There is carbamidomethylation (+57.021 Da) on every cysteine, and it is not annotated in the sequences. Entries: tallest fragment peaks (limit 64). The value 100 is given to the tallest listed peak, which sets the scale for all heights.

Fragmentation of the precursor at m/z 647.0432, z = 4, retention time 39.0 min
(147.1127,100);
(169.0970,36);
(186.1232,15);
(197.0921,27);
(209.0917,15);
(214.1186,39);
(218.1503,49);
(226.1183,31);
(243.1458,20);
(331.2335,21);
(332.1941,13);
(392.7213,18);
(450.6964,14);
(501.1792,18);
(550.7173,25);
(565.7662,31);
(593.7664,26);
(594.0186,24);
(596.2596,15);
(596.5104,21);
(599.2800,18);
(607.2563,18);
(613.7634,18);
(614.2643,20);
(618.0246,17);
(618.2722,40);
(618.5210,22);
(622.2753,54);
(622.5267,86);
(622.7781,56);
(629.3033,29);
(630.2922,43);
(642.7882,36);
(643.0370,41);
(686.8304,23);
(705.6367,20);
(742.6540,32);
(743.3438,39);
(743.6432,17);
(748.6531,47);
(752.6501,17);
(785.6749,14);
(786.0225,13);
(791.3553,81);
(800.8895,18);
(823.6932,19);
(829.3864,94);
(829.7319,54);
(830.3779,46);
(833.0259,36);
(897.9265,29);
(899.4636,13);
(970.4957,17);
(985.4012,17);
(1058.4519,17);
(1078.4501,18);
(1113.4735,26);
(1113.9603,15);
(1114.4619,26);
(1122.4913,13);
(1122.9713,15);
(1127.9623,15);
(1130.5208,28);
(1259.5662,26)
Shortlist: {"VNKECCHGDLLECADD[Dehydrated]RAELAK": 0.45, "VNKECCHGDLLECADDRAE[Dehydrated]LAK": 0.35, "VNKECCHGDLLECAD[Dehydrated]DRAELAK": 0.05}
The doubt is over which residue is modified.
Protein match: Albumin (Alb, P07724) | Precursor neutral mass: 2584.144 Da
Peak assignments (first sequence): 147.1127: y1; 186.1232: a2; 197.0921: b2-NH3; 214.1186: b2; 218.1503: y2; 243.1458: internal NK; 331.2335: y3; 392.7213: y7²⁺; 550.7173: b9²⁺; 565.7662: y10²⁺; 593.7664: y20⁴⁺; 594.0186: y20⁴⁺ 13C; 607.2563: b10²⁺; 614.2643: b5-NH3; 622.2753: y21⁴⁺; 622.5267: y21⁴⁺ 13C; 622.7781: y21⁴⁺ 13C2; 630.2922: y11²⁺; 642.7882: p-NH3⁴⁺; 643.0370: p-NH3⁴⁺ 13C; 686.8304: y12²⁺; 705.6367: y18³⁺; 748.6531: y19³⁺; 791.3553: y20³⁺; 800.8895: y14²⁺; 829.3864: y15²⁺; 897.9265: y16²⁺; 899.4636: y8; 970.4957: y9; 985.4012: b8; 1113.4735: y19-H2O²⁺; 1113.9603: y19-NH3²⁺; 1114.4619: y19-NH3²⁺ 13C; 1122.4913: y19²⁺; 1127.9623: b19²⁺; 1130.5208: y10; 1259.5662: y11

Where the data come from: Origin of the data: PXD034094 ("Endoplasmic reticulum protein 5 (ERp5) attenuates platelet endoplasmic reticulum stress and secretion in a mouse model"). Species sampled: Mus musculus. Conditions of this sample: genotype: wild type; material: platelet releasate; treatment: thrombin 0.5 U/ml; time: 5 min; sex: male. Enzyme used for proteolysis: trypsin. Mass spectrometer: Q Exactive HF. Fragmentation method: HCD.